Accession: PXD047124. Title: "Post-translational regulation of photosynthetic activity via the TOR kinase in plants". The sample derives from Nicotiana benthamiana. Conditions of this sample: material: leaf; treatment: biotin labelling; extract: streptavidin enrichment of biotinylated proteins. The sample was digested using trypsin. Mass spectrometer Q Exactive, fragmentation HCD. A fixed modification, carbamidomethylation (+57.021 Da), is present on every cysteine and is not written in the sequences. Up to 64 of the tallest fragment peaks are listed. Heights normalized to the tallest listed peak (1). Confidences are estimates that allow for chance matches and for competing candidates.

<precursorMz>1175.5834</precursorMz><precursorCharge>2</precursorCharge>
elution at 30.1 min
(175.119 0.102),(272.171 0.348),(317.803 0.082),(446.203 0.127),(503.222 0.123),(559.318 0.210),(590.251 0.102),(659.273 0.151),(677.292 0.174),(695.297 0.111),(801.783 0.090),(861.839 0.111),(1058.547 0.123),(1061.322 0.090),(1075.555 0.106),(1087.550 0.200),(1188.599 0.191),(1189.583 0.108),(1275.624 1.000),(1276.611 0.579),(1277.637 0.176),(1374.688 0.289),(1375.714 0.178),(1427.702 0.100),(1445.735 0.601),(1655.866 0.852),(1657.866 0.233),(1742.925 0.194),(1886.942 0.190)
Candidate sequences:
- SFGTAGSSPIAVSTNSNNVSSIPR [0.99]
Theoretical neutral mass: 2349.1561 Da; Precursor error: -1.6 ppm; Intensity explained: 74%; Bond coverage: 12 of 23; Precursor neutral mass: 2349.152 Da; Residues the ladder does not order: S1-F2, G3-A5, G6-S7, P9-I10, N15-V19, S20-I22
What each peak is: 175.12 -> y1; 272.17 -> y2; 446.20 -> b5-H2O; 503.22 -> b6-H2O; 559.32 -> y5; 590.25 -> b7-H2O; 677.29 -> b8-H2O; 695.30 -> b8; 1058.55 -> y22++; 1075.56 -> b12; 1087.55 -> y10; 1188.60 -> y11; 1275.62 -> y12; 1374.69 -> y13; 1427.70 -> y14-H2O; 1445.74 -> y14; 1655.87 -> y16; 1742.93 -> y17; 1886.94 -> y19